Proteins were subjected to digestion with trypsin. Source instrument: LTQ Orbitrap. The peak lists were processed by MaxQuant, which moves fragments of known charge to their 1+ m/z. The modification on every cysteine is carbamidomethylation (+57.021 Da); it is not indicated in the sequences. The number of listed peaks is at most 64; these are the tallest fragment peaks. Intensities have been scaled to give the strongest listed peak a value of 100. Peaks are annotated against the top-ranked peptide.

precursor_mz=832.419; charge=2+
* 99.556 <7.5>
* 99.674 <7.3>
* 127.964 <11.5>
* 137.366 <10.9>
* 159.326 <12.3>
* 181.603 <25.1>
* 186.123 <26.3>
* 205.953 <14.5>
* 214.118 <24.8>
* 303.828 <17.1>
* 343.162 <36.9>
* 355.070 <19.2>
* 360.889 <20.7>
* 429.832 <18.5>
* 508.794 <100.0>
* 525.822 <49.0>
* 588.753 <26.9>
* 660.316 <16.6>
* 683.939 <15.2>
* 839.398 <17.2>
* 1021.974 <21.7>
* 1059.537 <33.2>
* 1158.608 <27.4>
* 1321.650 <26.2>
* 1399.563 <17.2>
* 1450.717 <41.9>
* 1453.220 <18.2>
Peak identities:
186.123,a2
214.118,b2
343.162,b3
1059.537,y9
1158.608,y10
1450.717,y12
Peptide candidates:
1) NVEYVEDDKQGVIR 90%
Formula: C71H114N20O26
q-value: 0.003
Measured neutral mass: 1662.823 Da
Residues the ladder does not order: N1-V2, E6-R14